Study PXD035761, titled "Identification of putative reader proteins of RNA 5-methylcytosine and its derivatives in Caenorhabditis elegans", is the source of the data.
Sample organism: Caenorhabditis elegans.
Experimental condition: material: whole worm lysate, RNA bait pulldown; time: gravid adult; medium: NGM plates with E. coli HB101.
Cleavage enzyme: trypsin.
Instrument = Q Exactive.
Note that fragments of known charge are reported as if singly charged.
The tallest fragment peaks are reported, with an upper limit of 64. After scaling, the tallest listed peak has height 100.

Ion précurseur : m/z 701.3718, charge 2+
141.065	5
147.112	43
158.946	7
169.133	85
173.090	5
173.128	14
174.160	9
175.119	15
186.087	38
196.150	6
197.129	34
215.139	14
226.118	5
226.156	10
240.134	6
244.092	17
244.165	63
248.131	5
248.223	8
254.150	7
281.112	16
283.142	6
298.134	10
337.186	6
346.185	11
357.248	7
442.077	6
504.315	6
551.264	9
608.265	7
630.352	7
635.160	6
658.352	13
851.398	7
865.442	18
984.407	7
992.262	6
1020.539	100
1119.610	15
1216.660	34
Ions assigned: 147.11 is y1 +K, 244.17 is y2 +P, 357.25 is y3 +L, 504.32 is y4 +F, 1020.54 is y9, 1119.61 is y10 +V, 1216.66 is y11 +P, 186.09 is b2 +AN, 283.14 is b3 +P, 226.16 is y2-H2O, 169.13 is internal-PV-CO, 197.13 is internal-PV
Proposed peptide: ANPVSDNISFLPK 0.99
Modified residues: none | Backbone bonds with an ion: 7 of 12 | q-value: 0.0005 | Source protein: Splicing factor 45 (rbm-17, Q20966) | Residues: 83-95 | Order not fixed by the main ion series: A1-N2, S5-S9